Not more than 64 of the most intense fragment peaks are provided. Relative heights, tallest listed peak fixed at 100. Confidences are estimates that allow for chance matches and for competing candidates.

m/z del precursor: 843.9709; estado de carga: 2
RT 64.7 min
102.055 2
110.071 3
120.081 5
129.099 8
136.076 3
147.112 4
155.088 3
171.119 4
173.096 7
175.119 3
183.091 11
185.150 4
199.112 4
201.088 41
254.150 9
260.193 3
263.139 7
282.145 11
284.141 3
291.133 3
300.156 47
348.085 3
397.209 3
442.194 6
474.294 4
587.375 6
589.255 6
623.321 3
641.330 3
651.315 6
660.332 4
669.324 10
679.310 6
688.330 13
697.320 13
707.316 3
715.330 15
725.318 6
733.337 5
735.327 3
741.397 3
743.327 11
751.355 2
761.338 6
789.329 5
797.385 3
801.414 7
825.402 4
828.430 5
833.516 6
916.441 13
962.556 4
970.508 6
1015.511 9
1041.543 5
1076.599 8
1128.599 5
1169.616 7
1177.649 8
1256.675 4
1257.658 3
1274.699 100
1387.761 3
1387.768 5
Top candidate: EAVIPTNEFVIDVIK, probability 0.99
Modifications: none
Elemental formula: C78H127N17O24
Mass error: +1.9 ppm
Matched intensity: 53%
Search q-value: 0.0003
Observed mass: 1685.927 Da
Residues the ladder does not order: E1-A2, F9-V10, D12-V13
Peak assignments: y1 = 147.112 | y2 = 260.193 | y4 = 474.294 | y5 = 587.375 | y7 = 833.516 | y8 = 962.556 | y9 = 1076.599 | y10 = 1177.649 | y11 = 1274.699 | y12 = 1387.768 | b2 = 201.088 | b3 = 300.156 | y11-H2O = 1256.675 | y11-NH3 = 1257.658 | b3-H2O = 282.145 | a1 = 102.055 | PTNE internal = 442.194 | PTNEFV internal = 688.330 | F immonium = 120.081

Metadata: The sample was digested using trypsin.